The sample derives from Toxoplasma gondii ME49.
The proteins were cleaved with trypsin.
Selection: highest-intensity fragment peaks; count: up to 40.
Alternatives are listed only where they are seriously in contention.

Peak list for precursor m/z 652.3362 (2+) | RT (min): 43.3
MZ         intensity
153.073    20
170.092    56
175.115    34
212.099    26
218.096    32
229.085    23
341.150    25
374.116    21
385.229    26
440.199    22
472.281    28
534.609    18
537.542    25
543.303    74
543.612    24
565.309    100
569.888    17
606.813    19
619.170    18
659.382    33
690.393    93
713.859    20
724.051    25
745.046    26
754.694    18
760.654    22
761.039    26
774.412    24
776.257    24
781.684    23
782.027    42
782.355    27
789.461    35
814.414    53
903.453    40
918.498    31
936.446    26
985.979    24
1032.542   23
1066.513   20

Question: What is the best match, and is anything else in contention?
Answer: {"SSPNEVFASPLR": 0.99}

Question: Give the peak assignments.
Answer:
- y4, 472.281
- y10²⁺, 565.309
- y6, 690.393
- y7, 789.461
- y8, 918.498
- y9, 1032.542

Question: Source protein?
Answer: Oxidation resistance protein 1 (TGME49_262390, S8F1M2), residues 126 to 137.

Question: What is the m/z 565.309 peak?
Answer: The annotation at m/z 565.309 is y10²⁺, which stands for the last 10 residues (PNEVFASPLR), charge 2+.

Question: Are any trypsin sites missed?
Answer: No.

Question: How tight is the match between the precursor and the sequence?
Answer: Compared with the calculated m/z (652.3357), the error amounts to +0.8 ppm.